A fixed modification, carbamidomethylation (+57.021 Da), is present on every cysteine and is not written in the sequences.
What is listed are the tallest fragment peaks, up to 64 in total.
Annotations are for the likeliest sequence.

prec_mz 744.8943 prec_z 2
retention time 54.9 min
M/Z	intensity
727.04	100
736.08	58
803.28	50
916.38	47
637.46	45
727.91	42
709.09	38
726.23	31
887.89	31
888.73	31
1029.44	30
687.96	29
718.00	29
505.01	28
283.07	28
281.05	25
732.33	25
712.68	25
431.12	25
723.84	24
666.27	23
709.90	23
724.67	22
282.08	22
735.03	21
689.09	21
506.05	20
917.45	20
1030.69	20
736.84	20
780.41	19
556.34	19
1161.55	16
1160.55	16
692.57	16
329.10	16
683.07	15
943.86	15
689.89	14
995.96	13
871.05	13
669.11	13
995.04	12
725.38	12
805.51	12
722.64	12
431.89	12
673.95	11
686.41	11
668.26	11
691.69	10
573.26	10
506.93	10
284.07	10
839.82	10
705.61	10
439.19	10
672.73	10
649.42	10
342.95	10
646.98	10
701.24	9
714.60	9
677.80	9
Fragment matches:
ion	m/z
b3	329.10
y3	431.12
b5	573.26
y10^2+	637.46
b6-H2O	668.26
b6	686.41
y11^2+	687.96
precursor-H2O^2+	736.08
y6	803.28
y7	916.38
y7 isotope	917.45
y8	1029.44
y9	1160.55
Assignment: NTLMLLNEEQKR (99%)
Theoretical neutral mass: 1487.7766 Da | Explained intensity: 27% | Bonds covered: 7 of 11 | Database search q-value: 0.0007 | Measured neutral mass: 1487.774 Da | Order taken from the database: N7-E9, Q10-R12

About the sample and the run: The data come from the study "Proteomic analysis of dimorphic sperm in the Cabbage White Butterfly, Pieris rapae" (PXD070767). The origin of the sample is Pieris rapae rapae. Recorded for this sample: health: wild-caught adult male. Proteolytic enzyme: trypsin. The mass spectrometer used was Orbitrap Fusion Lumos, with CID as the fragmentation method. Fragment masses are of low resolution, good to about 0.5 m/z.